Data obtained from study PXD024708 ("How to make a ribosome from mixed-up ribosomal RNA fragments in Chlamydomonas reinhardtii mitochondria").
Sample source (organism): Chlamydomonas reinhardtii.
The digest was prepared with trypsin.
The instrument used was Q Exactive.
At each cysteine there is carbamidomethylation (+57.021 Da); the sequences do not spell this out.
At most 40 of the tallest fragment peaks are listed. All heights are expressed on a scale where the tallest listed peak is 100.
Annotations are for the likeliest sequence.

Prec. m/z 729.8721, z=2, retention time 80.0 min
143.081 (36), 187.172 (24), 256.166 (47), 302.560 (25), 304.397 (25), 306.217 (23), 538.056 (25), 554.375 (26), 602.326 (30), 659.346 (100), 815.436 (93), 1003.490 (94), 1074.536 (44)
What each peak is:
602.33 → y6+
659.35 → y7+ +G
815.44 → y9+ +GV
1003.49 → y11+ +GM
1074.54 → y12+ +A
143.08 → b2+ +AA
256.17 → b3+ +L
Plausible peptides:
- AALEAGMGVGGEVAAR (prob. 90%)
PTMs: none
Error: -0.0 ppm
Intensity explained: 75%
Bond coverage: 7 of 15
Protein: Uncharacterized protein (CHLRE_17g696550v5, A0A2K3CNM3)
Location: 315-330
Taxon: Chlamydomonas reinhardtii
Stretches of unproven order: G6-M7, G8-V9, G11-R16